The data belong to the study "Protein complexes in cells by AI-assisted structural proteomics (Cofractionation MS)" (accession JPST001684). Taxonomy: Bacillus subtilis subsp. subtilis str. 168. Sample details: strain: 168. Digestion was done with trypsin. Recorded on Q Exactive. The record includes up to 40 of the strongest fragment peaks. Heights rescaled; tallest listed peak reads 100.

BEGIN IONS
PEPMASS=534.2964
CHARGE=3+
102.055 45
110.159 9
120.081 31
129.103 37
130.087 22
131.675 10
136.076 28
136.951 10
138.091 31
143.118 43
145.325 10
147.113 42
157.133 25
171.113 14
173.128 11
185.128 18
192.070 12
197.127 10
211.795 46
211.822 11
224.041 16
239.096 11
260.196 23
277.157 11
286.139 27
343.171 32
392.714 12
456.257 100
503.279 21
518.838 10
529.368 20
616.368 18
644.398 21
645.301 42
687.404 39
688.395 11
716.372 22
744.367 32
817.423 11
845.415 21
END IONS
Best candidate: KGMEQAVAVAIENLK (prob. 0.99)
PTMs: none
Molecular formula: C69H121N19O22S
Mass error: +1.2 ppm
Bonds covered: 7 of 14
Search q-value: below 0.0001
Observed mass: 1599.867 Da
Labelled peaks:
* 102.055 = Imm-E
* 129.103 = y1-H2O
* 130.087 = y1-NH3
* 147.113 = y1
* 260.196 = y2
* 503.279 = y4
* 616.368 = y5
* 645.301 = b6
* 687.404 = y6
* 716.372 = a7
* 744.367 = b7